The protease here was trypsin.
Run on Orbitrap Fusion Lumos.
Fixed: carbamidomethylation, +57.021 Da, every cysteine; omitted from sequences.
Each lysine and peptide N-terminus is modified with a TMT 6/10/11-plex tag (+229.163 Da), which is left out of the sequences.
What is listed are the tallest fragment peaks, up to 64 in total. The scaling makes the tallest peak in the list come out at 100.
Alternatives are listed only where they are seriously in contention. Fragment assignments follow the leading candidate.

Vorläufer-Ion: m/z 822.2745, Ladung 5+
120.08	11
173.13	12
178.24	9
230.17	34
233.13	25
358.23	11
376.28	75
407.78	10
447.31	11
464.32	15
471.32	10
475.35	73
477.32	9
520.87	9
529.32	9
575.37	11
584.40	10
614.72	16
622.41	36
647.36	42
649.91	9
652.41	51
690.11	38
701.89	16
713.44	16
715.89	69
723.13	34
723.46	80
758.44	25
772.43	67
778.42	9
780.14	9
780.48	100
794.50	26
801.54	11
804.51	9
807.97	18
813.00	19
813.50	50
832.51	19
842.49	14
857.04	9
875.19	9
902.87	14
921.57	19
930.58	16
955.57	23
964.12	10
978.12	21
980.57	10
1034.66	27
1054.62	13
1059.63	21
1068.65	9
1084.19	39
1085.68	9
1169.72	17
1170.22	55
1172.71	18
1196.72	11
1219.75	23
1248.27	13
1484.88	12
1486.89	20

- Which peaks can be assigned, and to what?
  376.28 y1 +K | 475.35 y2 +V | 622.41 y3 +F | 723.46 y4 +T | 794.50 y5 +A | 1054.62 y7 +PY | 407.78 b3^2+ +KNI | 464.32 b4^2+ +I | 520.87 b5^2+ +L | 649.91 b7^2+ +EE | 857.04 b9^2+ +GK | 921.57 b10^2+ +E | 614.72 b10^3+ | 978.12 b11^2+ +I | 652.41 b11^3+ | 1034.66 b12^2+ +L | 690.11 b12^3+ | 1084.19 b13^2+ +V | 723.13 b13^3+ | 1170.22 b15^2+ +GD | 780.48 b15^3+ | 1219.75 b16^2+ +V | 813.50 b16^3+ | 1248.27 b17^2+ +G | 832.51 b17^3+ | 875.19 b18^3+ +Q | 120.08 imm(F) | 230.17 tag ion

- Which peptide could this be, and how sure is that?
  KNIILEEGKEILVGDVGQTVDDPYATFVK
Reliability: 99%

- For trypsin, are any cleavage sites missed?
  The enzyme failed to cut after K1 and K9, giving a count of 2.

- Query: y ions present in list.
  y1, y2, y3, y4, y5 and y7.

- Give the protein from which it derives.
  ADF-H domain-containing protein (MANF, A0ABI7ZQ15), residues 89 to 117.

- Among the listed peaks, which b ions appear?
  b3, b4, b5, b7, b9, b10, b11, b12, b13, b15, b16, b17 and b18.